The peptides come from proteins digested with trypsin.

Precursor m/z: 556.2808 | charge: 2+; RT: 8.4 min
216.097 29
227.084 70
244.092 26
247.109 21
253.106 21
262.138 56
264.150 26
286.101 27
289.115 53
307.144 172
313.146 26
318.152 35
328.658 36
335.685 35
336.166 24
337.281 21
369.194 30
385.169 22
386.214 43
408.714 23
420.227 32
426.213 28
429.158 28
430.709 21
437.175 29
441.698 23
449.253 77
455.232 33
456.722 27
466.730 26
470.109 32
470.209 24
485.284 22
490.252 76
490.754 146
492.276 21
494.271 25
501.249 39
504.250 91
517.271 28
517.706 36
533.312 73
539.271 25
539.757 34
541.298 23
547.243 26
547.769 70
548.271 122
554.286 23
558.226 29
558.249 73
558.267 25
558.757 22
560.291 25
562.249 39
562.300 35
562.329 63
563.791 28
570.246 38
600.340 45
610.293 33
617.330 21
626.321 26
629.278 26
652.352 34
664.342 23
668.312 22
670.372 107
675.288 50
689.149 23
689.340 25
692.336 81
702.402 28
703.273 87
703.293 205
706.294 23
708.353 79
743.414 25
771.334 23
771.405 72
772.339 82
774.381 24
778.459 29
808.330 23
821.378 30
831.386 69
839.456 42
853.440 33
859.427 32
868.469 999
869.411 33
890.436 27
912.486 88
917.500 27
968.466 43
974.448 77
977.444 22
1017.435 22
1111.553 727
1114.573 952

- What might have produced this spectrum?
  NEPTHIIC(cam)K
Estimated confidence: almost certain
Competing matches: -

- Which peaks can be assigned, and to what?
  {"y2": 307.14, "y3": 420.23, "y4": 533.31, "y5": 670.37, "y5 2+": 335.69, "y6": 771.41, "y6 2+": 386.21, "y7": 868.47, "b2": 244.09, "b6": 692.34, "y8-H2O 2+": 490.25, "y8-NH3 2+": 490.75, "a2": 216.10, "a3": 313.15, "a6": 664.34, "prec-NH3 2+": 547.77, "prec": 1111.55, "PTH internal": 336.17, "PTHI internal": 449.25}

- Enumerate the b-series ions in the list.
  b2 and b6.

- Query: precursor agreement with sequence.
  The calculated m/z equals 556.2819; accordingly, the error equals -1.9 ppm.

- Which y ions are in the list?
  y2, y3, y4, y5, y6 and y7.

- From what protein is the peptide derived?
  Sec sixty-one protein homolog (SSH1, P38353), residues 320 to 328.